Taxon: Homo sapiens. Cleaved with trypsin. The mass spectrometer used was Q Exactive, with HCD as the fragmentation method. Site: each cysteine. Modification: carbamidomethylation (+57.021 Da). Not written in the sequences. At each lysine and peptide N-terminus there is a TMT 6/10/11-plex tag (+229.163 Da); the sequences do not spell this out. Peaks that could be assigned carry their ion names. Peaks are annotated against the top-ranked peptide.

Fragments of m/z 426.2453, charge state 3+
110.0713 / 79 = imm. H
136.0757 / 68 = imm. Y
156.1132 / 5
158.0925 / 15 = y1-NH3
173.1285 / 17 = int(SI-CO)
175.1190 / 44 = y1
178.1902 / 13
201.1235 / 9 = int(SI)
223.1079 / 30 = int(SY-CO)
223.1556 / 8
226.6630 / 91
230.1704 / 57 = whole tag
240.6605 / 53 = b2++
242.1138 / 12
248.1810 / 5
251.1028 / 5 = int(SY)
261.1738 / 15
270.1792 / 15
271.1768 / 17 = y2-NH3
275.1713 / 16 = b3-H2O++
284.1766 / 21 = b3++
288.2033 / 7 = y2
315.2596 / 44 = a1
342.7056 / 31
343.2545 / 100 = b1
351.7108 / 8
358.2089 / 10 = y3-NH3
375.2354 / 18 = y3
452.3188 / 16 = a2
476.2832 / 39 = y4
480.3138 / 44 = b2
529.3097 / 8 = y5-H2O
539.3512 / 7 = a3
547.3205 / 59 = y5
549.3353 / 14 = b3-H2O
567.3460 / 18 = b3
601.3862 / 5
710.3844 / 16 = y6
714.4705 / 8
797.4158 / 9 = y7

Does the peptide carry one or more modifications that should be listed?
No.

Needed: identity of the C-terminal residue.
R = arginine.

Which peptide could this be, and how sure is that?
1. LHSYATSIR	99%

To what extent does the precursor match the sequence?
That is an error of +0.2 ppm, since the calculated m/z is 426.2452.